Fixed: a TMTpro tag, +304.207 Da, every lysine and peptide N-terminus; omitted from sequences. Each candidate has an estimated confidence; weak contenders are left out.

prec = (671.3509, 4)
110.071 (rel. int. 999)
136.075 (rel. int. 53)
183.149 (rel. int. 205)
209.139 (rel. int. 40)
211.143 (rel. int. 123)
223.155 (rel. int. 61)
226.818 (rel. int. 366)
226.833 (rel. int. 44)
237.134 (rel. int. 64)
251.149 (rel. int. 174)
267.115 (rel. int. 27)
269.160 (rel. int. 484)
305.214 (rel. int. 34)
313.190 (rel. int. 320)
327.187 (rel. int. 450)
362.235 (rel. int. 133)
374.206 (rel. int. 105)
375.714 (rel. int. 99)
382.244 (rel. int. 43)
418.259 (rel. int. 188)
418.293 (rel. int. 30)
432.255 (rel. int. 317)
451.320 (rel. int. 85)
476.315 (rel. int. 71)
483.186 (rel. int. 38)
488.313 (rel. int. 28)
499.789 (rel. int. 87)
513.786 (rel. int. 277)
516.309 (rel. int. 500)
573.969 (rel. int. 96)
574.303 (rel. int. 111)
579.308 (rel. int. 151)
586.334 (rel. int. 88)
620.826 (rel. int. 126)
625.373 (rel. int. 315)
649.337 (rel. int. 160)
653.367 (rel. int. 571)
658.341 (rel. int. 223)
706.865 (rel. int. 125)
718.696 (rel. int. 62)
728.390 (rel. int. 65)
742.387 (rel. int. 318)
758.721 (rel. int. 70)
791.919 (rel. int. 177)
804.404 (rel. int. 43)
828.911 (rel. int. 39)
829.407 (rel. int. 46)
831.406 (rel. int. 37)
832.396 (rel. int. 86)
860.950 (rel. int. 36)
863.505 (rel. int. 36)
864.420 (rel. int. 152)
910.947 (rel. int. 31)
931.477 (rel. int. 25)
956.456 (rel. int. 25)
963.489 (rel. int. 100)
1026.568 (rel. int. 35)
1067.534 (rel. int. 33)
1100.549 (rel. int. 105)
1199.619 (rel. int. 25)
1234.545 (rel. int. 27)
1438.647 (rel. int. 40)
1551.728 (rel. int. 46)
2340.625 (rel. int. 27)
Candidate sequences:
  GPGHPLYMTGPAVHVYDGFIHL (0.99)
Modified residues: only the fixed ones | Molecular formula: C120[13C]7H185N29[15N]2O31S | Theoretical neutral mass: 2681.3749 Da | Cleavages seen: 17 of 21 | Neutral mass: 2681.374 Da
Labelled peaks:
110.071 (rel. int. 999) imm(H)
136.075 (rel. int. 53) imm(Y)
183.149 (rel. int. 205) internal PL-CO
209.139 (rel. int. 40) internal VH-CO
211.143 (rel. int. 123) internal PL
223.155 (rel. int. 61) ?
226.818 (rel. int. 366) ?
226.833 (rel. int. 44) ?
237.134 (rel. int. 64) internal VH
251.149 (rel. int. 174) y2-H2O
267.115 (rel. int. 27) ?
269.160 (rel. int. 484) y2
305.214 (rel. int. 34) tag ion
313.190 (rel. int. 320) ?
327.187 (rel. int. 450) b4(2+)
362.235 (rel. int. 133) b1
374.206 (rel. int. 105) internal PLY
375.714 (rel. int. 99) b5(2+)
382.244 (rel. int. 43) y3
418.259 (rel. int. 188) ?
418.293 (rel. int. 30) ?
432.255 (rel. int. 317) b6(2+)
451.320 (rel. int. 85) ?
476.315 (rel. int. 71) ?
483.186 (rel. int. 38) internal YDGF
488.313 (rel. int. 28) a3
499.789 (rel. int. 87) ?
513.786 (rel. int. 277) b7(2+)
516.309 (rel. int. 500) b3
573.969 (rel. int. 96) b14(3+)
574.303 (rel. int. 111) b14(3+) M+1
579.308 (rel. int. 151) b8(2+)
586.334 (rel. int. 88) y5
620.826 (rel. int. 126) b9-H2O(2+)
625.373 (rel. int. 315) a4
649.337 (rel. int. 160) b10-H2O(2+)
653.367 (rel. int. 571) b4
658.341 (rel. int. 223) b10(2+)
706.865 (rel. int. 125) b11(2+)
718.696 (rel. int. 62) b18(3+)
728.390 (rel. int. 65) ?
742.387 (rel. int. 318) b12(2+)
758.721 (rel. int. 70) ?
791.919 (rel. int. 177) b13(2+)
804.404 (rel. int. 43) ?
828.911 (rel. int. 39) y15(2+)
829.407 (rel. int. 46) y15(2+) M+1
831.406 (rel. int. 37) ?
832.396 (rel. int. 86) ?
860.950 (rel. int. 36) ?
863.505 (rel. int. 36) b6
864.420 (rel. int. 152) y7
910.947 (rel. int. 31) ?
931.477 (rel. int. 25) ?
956.456 (rel. int. 25) ?
963.489 (rel. int. 100) y8
1026.568 (rel. int. 35) b7
1067.534 (rel. int. 33) ?
1100.549 (rel. int. 105) y9
1199.619 (rel. int. 25) y10
1234.545 (rel. int. 27) ?
1438.647 (rel. int. 40) ?
1551.728 (rel. int. 46) ?
2340.625 (rel. int. 27) ?

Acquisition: Proteins were cut into peptides with trypsin. The experiment used Orbitrap Fusion Lumos as its mass spectrometer.